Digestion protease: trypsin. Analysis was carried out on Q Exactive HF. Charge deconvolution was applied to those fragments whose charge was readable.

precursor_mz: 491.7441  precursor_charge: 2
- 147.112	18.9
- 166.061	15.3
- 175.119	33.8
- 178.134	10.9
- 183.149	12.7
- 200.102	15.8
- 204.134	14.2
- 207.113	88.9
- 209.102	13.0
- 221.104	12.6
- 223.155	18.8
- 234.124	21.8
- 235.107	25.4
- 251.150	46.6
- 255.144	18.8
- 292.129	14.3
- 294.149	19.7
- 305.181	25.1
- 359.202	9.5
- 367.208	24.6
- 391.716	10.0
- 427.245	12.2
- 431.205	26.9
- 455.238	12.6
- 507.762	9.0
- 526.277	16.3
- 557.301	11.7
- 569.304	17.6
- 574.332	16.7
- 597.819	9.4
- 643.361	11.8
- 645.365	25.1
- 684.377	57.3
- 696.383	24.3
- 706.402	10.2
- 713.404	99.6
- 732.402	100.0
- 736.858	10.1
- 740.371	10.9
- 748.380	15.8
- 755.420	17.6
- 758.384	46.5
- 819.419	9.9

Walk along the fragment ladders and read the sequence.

A precursor at m/z 491.7441 with charge 2+ means a neutral mass of 981.474 Da.

y ions in order from the C-terminus, measured from water plus a proton (19.018):
y1 147.112: +128.094 = K
y2 294.149: +147.037 = M(+15.99)
y3 431.205: +137.056 = H
y 748.380: +317.175 = a gap that this step does not resolve
y 819.419: +71.039 = A
Last y -> MH+ (whole peptide): 163.06 = Y

With a proton (1.007) as the starting point, the b ladder from the N-terminus reads:
b2 235.107: +234.100 = a gap that fits A + Y, or F + S, or H + P (order open)
b3 292.129: +57.022 = G

Across the two ladders, b 292.129 to the complement of y 431.205: 260.15 = a gap that fits F + L/I (order open)

These singly charged ions give only part of the sequence: YAG<260.15>HM[+15.9949]K.

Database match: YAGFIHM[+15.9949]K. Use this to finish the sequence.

FI weighs 260.152, for the gap of 260.15.
Whole peptide: calculated 981.474 Da, measured 981.474.

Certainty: very high
Fragment matches:
| m/z | ion |
|---|---|
| 207.11 | a2 |
| 684.38 | y6-CH4SO |
| 431.21 | y3 |
| 235.11 | b2 |
| 367.21 | y3-CH4SO |
| 294.15 | y2 |
| 147.11 | y1 |
| 755.42 | y7-CH4SO |
| 526.28 | y4-H2O |
| 748.38 | y6 |
| 292.13 | b3 |
| 455.24 | int. GFIH |
| 819.42 | y7 |